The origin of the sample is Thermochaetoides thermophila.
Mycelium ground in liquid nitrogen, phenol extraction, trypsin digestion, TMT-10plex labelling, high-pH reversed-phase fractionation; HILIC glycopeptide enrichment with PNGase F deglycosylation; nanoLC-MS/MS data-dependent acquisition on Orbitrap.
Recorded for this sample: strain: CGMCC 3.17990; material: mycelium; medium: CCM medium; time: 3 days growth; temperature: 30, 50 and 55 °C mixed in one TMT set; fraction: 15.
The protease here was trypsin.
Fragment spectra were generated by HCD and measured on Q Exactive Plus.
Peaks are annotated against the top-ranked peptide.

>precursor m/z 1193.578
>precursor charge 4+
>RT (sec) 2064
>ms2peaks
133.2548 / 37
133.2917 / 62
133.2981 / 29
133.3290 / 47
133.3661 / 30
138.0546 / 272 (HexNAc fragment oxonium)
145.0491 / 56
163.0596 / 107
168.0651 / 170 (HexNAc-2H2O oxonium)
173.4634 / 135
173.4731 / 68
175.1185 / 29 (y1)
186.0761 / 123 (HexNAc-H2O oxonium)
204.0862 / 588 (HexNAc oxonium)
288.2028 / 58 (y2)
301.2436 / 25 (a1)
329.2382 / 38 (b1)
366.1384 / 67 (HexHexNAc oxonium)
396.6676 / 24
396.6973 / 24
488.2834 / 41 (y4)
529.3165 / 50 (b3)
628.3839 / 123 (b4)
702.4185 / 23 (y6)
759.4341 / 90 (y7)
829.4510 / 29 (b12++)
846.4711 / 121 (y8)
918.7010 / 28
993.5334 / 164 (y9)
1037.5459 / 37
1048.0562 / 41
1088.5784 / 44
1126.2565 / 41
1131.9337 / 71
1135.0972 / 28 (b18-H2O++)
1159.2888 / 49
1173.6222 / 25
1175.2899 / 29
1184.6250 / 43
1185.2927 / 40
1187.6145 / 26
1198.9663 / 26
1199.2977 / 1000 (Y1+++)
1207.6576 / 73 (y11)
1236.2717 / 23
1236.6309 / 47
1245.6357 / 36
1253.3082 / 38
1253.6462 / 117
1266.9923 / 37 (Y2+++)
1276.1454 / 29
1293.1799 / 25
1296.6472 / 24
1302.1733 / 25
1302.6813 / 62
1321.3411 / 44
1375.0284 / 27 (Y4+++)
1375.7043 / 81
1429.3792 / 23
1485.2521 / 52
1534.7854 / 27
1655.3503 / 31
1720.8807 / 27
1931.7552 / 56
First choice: [+229.1629]-VAEVPSFQWLDRN[+1378.4757]VTVDTLFSGTLAEIR
Match probability: 0.90
PTMs: a TMT 6/10/11-plex tag on the N-terminus and an N-glycan of composition HexNAc2Hex6 on N13 | Formula: C203[13C]4H329N40[15N]O86 | Calculated mass: 4770.2736 Da | Matched intensity: 63% | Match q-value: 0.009 | Protein match: Glucanase (CTHT_0050750, G0SD43) | Protein positions: 155-182 | Observed mass: 4770.283 Da | Order not shown by the fragments: A2-E3, P5-R12, N13-D17, T18-L19, T23-L24, A25-E26